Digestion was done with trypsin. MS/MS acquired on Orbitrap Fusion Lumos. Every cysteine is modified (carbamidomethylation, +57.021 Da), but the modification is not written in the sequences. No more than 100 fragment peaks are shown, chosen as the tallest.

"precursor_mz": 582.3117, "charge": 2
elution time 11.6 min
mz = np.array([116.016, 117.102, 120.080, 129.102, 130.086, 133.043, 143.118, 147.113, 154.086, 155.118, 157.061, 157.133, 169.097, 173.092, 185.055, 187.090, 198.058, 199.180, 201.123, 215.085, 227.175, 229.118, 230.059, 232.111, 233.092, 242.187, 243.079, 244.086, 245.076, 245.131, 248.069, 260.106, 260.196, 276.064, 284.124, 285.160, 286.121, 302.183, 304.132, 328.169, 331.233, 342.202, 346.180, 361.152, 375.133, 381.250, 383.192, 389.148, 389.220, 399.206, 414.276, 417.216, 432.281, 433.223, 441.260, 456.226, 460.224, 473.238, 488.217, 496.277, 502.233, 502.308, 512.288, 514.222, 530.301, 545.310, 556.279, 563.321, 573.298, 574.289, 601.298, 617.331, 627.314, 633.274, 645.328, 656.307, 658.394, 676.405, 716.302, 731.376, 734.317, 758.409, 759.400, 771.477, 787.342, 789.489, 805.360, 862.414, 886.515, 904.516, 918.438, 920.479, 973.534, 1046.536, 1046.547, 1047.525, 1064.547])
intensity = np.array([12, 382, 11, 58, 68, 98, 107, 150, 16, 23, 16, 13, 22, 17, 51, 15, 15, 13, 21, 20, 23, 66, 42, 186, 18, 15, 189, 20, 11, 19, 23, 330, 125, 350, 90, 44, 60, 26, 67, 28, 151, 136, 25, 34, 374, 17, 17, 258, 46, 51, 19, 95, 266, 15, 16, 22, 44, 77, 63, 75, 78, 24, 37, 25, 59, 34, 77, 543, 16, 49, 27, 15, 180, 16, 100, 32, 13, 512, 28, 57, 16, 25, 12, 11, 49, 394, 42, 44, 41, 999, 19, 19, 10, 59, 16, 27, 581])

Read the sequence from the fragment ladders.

For precursor m/z 582.3117 and charge 2+: neutral mass 1162.609 Da.

y series (read from the C-terminus; start 19.018, water plus a proton):
y1 147.113: +128.095 = K
y2 260.196: +113.083 = L/I
y3 331.233: +71.037 = A
y4 432.281: +101.048 = T
y5 563.321: +131.040 = M
y6 676.405: +113.084 = L/I
y7 789.489: +113.084 = L/I
y8 904.516: +115.027 = D
y9 1064.547: +160.031 = C(+57.02)
Final y -> MH+: 99.07 = V

b-ion ladder, read starting at the N-terminus, from a single proton (1.007):
b2 260.106: +259.099 = a gap consistent with C(+57.02) + V, or M + Q
b3 375.133: +115.027 = D
b4 488.217: +113.084 = L/I
b5 601.298: +113.081 = L/I

The spectrum matches VCDLIMTAIK, whose calculated mass is 1162.609 Da. Note that the steps do not separate L from I.

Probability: 99%
Annotated peaks: 147.11 -> y1, 260.20 -> y2, 331.23 -> y3, 432.28 -> y4, 563.32 -> y5, 676.41 -> y6, 789.49 -> y7, 904.52 -> y8, 1064.55 -> y9, 260.11 -> b2, 375.13 -> b3, 488.22 -> b4, 601.30 -> b5, 129.10 -> y1-H2O, 130.09 -> y1-NH3, 242.19 -> y2-H2O, 545.31 -> y5-H2O, 658.39 -> y6-H2O, 771.48 -> y7-H2O, 1046.54 -> y9-H2O, 1047.53 -> y9-NH3, 232.11 -> a2, 460.22 -> a4, 173.09 -> internal-TA, 199.18 -> internal-LI-CO, 201.12 -> internal-DL-CO, 227.18 -> internal-LI, 229.12 -> internal-DL, 245.13 -> internal-IM, 248.07 -> internal-CD-CO, 276.06 -> internal-CD, 286.12 -> internal-MTA-H2O, 304.13 -> internal-MTA, 328.17 -> internal-IMT-H2O, 342.20 -> internal-DLI, 346.18 -> internal-IMT, 389.15 -> internal-CDL, 417.22 -> internal-IMTA, 502.23 -> internal-CDLI, 133.04 -> immonium C(cam)